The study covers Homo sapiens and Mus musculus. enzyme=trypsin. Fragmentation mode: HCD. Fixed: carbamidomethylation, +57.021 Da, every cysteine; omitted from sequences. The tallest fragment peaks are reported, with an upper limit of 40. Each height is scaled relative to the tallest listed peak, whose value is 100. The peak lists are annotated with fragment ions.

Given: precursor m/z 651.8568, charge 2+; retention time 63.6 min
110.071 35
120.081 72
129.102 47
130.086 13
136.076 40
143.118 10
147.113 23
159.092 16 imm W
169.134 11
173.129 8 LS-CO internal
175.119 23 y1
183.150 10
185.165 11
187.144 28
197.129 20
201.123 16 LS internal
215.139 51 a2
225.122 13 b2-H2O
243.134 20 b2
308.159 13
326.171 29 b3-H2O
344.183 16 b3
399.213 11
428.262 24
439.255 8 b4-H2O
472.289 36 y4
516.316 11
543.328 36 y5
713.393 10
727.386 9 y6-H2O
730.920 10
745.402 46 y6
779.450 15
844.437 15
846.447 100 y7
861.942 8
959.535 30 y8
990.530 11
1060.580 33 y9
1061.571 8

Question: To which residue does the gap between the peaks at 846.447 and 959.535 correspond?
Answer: Peak-to-peak difference 113.088; matches leucine or isoleucine (L/I), residue mass 113.084.

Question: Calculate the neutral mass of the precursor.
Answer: Using (m/z − 1.00728) × 2, the mass is 1301.699 Da.

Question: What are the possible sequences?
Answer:
#1 ELTITW(ox)APLSR | 0.90

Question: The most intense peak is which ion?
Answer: What appears at m/z 846.447 is y7, namely the last 7 residues (TWAPLSR), charge 1+.

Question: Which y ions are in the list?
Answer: y1, y4, y5, y6, y7, y8 and y9.

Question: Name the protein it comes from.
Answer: Contactin-1 (CNTN1, Q12860, Homo sapiens), residues 722 to 732; it is shared, with other genes numbering 1.

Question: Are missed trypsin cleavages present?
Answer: Missed cleavages: none.